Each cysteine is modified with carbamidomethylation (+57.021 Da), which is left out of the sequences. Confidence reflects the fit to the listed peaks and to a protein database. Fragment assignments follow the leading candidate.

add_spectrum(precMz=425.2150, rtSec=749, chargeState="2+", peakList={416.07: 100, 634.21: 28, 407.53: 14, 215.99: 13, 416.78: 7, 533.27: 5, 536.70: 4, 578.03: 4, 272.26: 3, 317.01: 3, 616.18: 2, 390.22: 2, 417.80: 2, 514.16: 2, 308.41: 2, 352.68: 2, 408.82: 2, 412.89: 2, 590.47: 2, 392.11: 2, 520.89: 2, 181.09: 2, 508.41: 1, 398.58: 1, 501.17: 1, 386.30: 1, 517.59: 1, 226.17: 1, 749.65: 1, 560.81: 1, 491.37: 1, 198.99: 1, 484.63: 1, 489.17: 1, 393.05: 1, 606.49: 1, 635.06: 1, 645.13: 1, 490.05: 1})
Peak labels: 272.26 = y2, 533.27 = y4, 634.21 = y5, 215.99 = b2, 317.01 = b3, 578.03 = b5, 616.18 = y5-H2O, 416.07 = prec-H2O 2+, 635.06 = y5 M+1
Best candidate: SQTFNPR
Confidence: 0.90
Mods: none
Chemical formula: C36H56N12O12
Error: +1.6 ppm
Backbone bonds with an ion: 3 of 6
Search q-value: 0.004
Protein: Probable endonuclease 4 (nfo, A0A2T5IKC3)
Location: 274-280
Protein's organism: Trichococcus patagoniensis
Residues the ladder does not order: S1-Q2, F4-N5, P6-R7

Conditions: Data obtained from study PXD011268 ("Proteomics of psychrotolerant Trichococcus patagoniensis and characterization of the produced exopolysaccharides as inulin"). Species: Trichococcus patagoniensis. The sample: strain: DSM 18806T; material: cells; treatment: growth at 30 °C; extract: French press lysate, in-gel tryptic digest; fraction: gel slice c. Proteins were digested with trypsin. The peptide ions were fragmented by CID; the mass spectrometer was LTQ Orbitrap. Fragment tolerance: 0.5 m/z.